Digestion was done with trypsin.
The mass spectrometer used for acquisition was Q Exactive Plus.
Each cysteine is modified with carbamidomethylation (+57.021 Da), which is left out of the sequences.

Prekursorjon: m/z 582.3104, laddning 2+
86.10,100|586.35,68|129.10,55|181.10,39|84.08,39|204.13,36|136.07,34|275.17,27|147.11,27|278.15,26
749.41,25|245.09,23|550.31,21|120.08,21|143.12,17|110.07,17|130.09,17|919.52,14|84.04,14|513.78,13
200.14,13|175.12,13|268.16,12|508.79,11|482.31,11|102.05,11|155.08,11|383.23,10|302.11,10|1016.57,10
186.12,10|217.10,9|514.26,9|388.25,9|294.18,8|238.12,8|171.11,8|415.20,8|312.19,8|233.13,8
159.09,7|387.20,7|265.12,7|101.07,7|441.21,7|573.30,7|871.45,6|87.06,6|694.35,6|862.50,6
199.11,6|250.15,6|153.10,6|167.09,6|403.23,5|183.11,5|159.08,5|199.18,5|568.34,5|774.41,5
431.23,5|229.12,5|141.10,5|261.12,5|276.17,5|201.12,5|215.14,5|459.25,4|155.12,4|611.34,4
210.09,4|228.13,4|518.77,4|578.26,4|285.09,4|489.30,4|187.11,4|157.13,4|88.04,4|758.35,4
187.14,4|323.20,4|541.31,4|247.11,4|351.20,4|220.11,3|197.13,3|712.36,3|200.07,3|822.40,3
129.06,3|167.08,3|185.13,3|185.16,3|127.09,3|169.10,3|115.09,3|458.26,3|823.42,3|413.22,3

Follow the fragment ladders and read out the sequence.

The precursor, m/z 582.3104 with charge state 2+, has neutral mass 1162.606 Da.

Beginning at water plus a proton (19.018), read the y ions from the C-terminus:
y1 147.11: +128.09 = K
y2 204.13: +57.02 = G
y3 275.17: +71.04 = A
y4 388.25: +113.08 = L/I
y5 489.30: +101.05 = T
y6 586.35: +97.05 = P
y7 749.41: +163.06 = Y
y8 862.50: +113.09 = L/I
y9 919.52: +57.02 = G
y10 1016.57: +97.05 = P
The last y ion falls 147.04 short of MH+, which corresponds to M(+15.99)

b-ion series, N-terminus onward, starting at 1.007 (a proton):
b2 245.09: +244.08 = a gap that fits D + E, or M(+15.99) + P (order open)
b3 302.11: +57.02 = G
b4 415.20: +113.09 = L/I
b5 578.26: +163.06 = Y

The peptide M(+15.99)PGLYPTLAGK is the match, with a theoretical mass of 1162.606 Da. Telling L from I takes more than these masses.

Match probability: 99%
Peak assignments: 84.08 is K-NH3 immonium, 86.10 is L/I immonium, 101.07 is AG-CO internal, 127.09 is PG-CO internal, 129.06 is AG internal, 129.10 is y1-H2O, 130.09 is y1-NH3, 136.07 is Y immonium, 143.12 is GL-CO internal, 147.11 is y1, 155.08 is PG internal, 157.13 is LA-CO internal, 171.11 is GL internal, 181.10 is b2-CH4SO, 185.13 is LA internal, 186.12 is y2-H2O, 187.11 is y2-NH3, 187.14 is TL-CO internal, 197.13 is TL-H2O internal, 199.11 is PT internal, 204.13 is y2, 215.14 is TL internal, 217.10 is a2, 233.13 is YP-CO internal, 238.12 is b3-CH4SO, 245.09 is b2, 261.12 is YP internal, 268.16 is PGL internal, 275.17 is y3, 294.18 is PTL-H2O internal, 302.11 is b3, 312.19 is PTL internal, 351.20 is b4-CH4SO, 383.23 is PTLA internal, 387.20 is a4, 388.25 is y4, 415.20 is b4, 431.23 is PGLY internal, 489.30 is y5, 508.79 is y10^2, 514.26 is b5-CH4SO, 550.31 is prec-CH4SO^2, 568.34 is y6-H2O, 573.30 is prec-H2O^2, 578.26 is b5, 586.35 is y6, 712.36 is b7-CH4SO, 749.41 is y7, 758.35 is b7-H2O, 862.50 is y8, 919.52 is y9, 1016.57 is y10